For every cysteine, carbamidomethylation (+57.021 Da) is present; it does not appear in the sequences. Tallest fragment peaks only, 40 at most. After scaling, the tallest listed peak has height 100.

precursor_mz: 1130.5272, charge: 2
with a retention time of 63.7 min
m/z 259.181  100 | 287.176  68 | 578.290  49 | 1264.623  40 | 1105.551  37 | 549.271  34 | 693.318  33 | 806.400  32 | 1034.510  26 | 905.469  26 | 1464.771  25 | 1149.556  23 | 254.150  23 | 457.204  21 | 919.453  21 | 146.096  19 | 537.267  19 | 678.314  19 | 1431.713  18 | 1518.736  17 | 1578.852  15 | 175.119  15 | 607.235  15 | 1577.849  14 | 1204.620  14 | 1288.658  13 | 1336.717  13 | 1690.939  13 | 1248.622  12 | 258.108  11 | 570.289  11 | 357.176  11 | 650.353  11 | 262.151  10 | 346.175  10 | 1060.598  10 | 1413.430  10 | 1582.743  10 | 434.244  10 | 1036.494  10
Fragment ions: a2 = 259.181; b2 = 287.176; y5 = 578.290; y10 = 1105.551; b4 = 549.271; y6 = 693.318; y7 = 806.400; y9 = 1034.510; y8 = 905.469; b5 = 678.314; y14-CH4SO = 1431.713; y15-CH4SO = 1518.736; y1 = 175.119; y11 = 1204.620; y2 = 262.151; y3-NH3 = 346.175; y15 = 1582.743; b3 = 434.244
Likeliest peptide: (+26)-LFFDESGSM(ox)VAEVIDNTTSR [probable]
Calculated mass: 2259.0365 Da
Matched intensity: 59%
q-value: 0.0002
Observed mass: 2259.040 Da
Order not shown by the fragments: L1-F2, S6-M9, N16-T18

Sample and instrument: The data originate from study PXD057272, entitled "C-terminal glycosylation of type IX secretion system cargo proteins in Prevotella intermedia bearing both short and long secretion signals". The sample was prepared from Prevotella intermedia ATCC 25611 = DSM 20706. Experimental condition: strain: ATCC 25611; medium: brain-heart infusion and tryptic soy broth with hemin, vitamin K and cysteine; time: 24 h growth. The protease here was trypsin. MS/MS acquired on Orbitrap Fusion Lumos.